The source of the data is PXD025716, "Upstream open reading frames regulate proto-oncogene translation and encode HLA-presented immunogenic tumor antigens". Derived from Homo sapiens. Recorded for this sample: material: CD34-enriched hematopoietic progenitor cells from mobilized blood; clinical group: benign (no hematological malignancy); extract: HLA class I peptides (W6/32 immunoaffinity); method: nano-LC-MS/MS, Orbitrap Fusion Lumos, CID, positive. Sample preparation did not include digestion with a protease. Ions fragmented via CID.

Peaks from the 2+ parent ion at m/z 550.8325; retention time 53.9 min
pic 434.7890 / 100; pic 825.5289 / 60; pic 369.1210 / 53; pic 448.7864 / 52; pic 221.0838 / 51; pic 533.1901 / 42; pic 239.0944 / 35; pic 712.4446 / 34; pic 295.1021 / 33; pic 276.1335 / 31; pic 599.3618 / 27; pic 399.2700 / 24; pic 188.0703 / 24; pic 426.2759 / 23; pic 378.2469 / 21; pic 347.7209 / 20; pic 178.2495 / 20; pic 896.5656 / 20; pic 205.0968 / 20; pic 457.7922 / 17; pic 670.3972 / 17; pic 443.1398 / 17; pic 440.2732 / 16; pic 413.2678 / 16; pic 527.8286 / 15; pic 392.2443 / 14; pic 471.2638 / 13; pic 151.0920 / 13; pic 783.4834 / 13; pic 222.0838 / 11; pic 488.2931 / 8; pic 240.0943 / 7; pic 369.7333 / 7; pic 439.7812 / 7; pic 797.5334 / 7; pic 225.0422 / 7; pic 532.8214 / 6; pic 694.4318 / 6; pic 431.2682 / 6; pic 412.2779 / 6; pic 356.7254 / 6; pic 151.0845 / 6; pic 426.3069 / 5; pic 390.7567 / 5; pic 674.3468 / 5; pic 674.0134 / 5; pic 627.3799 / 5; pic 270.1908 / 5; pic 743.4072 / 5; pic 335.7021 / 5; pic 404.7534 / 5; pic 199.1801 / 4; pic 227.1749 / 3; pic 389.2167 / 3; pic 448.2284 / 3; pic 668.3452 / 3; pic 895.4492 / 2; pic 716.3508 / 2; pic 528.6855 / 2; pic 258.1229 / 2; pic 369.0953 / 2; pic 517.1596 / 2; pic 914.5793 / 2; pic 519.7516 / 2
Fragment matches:
- 205.0968: y1+
- 258.1229: y2-H2O+
- 270.1908: b2+
- 276.1335: y2+
- 347.7209: b6-H2O++
- 356.7254: b6++
- 389.2167: y3+
- 404.7534: b7-NH3++
- 413.2678: b7++
- 426.3069: internal-KLLA
- 439.7812: b8-H2O++
- 440.2732: b8-NH3++
- 448.7864: b8++
- 471.2638: b4+
- 599.3618: b5+
- 694.4318: b6-H2O+
- 712.4446: b6+
- 797.5334: a7+
- 825.5289: b7+
- 896.5656: b8+
Matches:
1) RLSNKLLAW: very strong, 99%
Modifications: none
Molecular formula: C51H85N15O12
Calculated mass: 1099.6502 Da
Precursor mass error: +0.2 ppm
Matched intensity: 35%
Cleavages seen: 6 of 8
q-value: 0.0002
Precursor neutral mass: 1099.650 Da
Order taken from the database: R1-L2, S3-N4